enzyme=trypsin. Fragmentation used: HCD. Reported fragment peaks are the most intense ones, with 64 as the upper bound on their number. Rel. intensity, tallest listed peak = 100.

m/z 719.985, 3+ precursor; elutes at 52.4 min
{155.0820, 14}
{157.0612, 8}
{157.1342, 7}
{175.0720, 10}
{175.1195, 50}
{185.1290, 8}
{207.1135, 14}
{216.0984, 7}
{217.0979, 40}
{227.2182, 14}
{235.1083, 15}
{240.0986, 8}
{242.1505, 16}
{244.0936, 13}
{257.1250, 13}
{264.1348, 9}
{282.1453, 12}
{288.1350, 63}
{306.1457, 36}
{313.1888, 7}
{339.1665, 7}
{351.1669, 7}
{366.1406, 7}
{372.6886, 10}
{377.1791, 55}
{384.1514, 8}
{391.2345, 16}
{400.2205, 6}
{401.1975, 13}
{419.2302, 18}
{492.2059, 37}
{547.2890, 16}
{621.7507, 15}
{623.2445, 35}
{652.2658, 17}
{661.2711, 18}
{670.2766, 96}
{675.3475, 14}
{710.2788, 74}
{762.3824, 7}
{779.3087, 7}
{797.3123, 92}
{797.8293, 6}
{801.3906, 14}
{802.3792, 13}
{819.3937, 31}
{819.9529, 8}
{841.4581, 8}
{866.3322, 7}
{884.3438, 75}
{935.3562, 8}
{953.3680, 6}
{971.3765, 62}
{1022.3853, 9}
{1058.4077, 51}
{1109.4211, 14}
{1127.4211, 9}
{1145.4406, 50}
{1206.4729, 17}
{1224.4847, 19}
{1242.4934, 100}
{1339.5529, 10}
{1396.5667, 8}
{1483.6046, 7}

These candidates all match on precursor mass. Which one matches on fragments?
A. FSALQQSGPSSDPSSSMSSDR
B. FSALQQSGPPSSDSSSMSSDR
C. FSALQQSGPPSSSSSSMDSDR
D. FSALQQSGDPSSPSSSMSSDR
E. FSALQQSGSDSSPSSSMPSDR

Choice C, FSALQQSGPPSSSSSSMDSDR. Match counts for b and y ions: 15 for A, 18 for B, 22 for C, 13 for D and 13 for E.

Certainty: near certain
Ion assignments:
| m/z | ion |
|---|---|
| 175.1195 | y1 |
| 377.1791 | y3 |
| 492.2059 | y4 |
| 623.2445 | y5 |
| 710.2788 | y6 |
| 797.3123 | y7 |
| 884.3438 | y8 |
| 971.3765 | y9 |
| 1058.4077 | y10 |
| 1145.4406 | y11 |
| 1242.4934 | y12 |
| 621.7507 | y12^2+ |
| 1339.5529 | y13 |
| 670.2766 | y13^2+ |
| 1396.5667 | y14 |
| 1483.6046 | y15 |
| 235.1083 | b2 |
| 306.1457 | b3 |
| 419.2302 | b4 |
| 547.2890 | b5 |
| 675.3475 | b6 |
| 762.3824 | b7 |
| 779.3087 | y7-H2O |
| 866.3322 | y8-H2O |
| 953.3680 | y9-H2O |
| 1127.4211 | y11-H2O |
| 1224.4847 | y12-H2O |
| 661.2711 | y13-H2O^2+ |
| 217.0979 | b2-H2O |
| 288.1350 | b3-H2O |
| 801.3906 | b8-H2O |
| 802.3792 | b8-NH3 |
| 207.1135 | a2 |
| 391.2345 | a4 |
| 155.0820 | int GP |
| 157.0612 | int SS-H2O |
| 157.1342 | int AL-CO |
| 175.0720 | int SS |
| 185.1290 | int AL |
| 216.0984 | int QS |
| 242.1505 | int LQ |
| 257.1250 | int QQ |
| 264.1348 | int PPS-H2O |
| 282.1453 | int PPS |
| 313.1888 | int ALQ |
| 339.1665 | int SGPP |
| 400.2205 | int SALQ |